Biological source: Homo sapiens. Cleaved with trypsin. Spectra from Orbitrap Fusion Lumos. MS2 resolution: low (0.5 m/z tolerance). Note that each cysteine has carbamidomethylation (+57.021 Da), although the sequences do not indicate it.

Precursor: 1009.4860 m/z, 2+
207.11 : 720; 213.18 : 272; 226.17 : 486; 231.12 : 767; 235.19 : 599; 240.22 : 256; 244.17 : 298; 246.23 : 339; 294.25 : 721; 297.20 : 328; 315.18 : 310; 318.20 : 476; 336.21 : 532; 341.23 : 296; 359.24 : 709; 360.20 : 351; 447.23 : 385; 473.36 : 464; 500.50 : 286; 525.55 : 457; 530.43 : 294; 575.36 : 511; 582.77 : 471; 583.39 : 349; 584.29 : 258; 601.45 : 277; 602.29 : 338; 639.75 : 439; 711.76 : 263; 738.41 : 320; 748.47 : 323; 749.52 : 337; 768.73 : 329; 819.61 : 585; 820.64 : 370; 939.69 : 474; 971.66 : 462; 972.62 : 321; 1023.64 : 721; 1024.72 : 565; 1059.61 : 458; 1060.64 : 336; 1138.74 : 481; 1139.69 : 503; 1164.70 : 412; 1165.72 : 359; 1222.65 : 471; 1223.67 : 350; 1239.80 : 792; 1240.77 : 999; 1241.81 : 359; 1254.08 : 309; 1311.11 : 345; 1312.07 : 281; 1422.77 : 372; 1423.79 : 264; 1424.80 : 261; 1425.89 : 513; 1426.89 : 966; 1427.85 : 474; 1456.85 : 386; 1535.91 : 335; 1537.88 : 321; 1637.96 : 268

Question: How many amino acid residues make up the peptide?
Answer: 17 residues long.

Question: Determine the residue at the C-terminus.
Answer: K = lysine.

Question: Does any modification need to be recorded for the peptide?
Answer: Modifications to report: none.

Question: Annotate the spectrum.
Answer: 246.23 (y(2)), 359.24 (y(3)), 473.36 (y(4)), 601.45 (y(5)), 748.47 (y(6)), 819.61 (y(7)), 1023.64 (y(9)), 1138.74 (y(10)), 1239.80 (y(11)), 1425.89 (y(12)), 235.19 (b(2)), 336.21 (b(3)), 341.23 (y(3)-H2O), 583.39 (y(5)-H2O), 318.20 (b(3)-H2O), 447.23 (b(4)-H2O), 575.36 (b(5)-H2O), 207.11 (a(2)), 820.64 (y(7) isotope), 1024.72 (y(9) isotope)

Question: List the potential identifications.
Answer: SFTEQWTDGFAFQNLVK 0.99

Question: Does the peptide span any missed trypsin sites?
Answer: None present.

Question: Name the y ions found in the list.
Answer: y2, y3, y4, y5, y6, y7, y9, y10, y11 and y12.

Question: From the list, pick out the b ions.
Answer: b2 and b3.

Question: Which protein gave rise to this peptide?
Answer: Serine/threonine-protein kinase tousled-like 1 (TLK1, Q9UKI8), residues 311 to 327.